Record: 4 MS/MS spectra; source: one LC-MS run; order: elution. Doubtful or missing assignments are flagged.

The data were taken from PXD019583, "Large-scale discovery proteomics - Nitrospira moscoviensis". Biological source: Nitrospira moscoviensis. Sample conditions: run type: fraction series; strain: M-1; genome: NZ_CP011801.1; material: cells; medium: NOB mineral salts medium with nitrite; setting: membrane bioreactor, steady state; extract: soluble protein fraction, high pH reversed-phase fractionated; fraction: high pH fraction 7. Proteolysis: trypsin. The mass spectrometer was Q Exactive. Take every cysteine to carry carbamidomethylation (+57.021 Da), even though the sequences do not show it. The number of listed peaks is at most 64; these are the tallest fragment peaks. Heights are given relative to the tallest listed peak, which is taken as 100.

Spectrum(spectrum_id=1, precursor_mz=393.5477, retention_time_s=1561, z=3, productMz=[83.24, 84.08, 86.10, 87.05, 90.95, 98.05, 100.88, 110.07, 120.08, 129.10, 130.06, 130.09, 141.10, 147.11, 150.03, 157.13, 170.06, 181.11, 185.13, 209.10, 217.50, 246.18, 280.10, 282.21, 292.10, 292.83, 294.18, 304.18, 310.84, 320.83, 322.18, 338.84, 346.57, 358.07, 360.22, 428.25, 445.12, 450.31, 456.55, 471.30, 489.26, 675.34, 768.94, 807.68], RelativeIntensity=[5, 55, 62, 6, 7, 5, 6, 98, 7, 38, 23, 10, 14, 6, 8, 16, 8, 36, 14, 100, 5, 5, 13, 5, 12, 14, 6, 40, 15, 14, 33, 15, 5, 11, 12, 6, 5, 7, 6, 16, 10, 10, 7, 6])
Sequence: none found

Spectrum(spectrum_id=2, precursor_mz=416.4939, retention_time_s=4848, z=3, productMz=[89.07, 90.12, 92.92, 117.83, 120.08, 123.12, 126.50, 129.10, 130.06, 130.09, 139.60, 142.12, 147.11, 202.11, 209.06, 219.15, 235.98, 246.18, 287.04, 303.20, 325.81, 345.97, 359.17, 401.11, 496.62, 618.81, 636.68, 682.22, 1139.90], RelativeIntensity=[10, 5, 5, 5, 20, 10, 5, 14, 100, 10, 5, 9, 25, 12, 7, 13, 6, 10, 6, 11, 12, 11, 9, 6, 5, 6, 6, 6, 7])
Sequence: none found

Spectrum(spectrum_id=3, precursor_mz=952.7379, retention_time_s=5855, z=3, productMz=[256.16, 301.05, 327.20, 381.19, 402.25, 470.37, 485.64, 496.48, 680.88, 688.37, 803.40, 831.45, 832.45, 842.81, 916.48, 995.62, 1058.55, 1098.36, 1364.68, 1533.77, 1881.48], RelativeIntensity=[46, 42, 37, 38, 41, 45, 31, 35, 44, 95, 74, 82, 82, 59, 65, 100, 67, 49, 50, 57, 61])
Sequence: unknown

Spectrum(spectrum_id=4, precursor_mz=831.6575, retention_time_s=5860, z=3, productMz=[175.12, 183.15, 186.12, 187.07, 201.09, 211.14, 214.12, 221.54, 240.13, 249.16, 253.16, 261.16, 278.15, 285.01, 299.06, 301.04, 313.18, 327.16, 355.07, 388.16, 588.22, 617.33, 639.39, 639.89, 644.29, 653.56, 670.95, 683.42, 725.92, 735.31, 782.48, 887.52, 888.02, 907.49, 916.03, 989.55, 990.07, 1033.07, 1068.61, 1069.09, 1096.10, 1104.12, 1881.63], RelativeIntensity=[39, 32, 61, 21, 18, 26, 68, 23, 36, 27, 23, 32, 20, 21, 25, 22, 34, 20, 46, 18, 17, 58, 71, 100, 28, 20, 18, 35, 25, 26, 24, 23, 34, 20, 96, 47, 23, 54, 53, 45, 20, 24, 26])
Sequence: no peptide assigned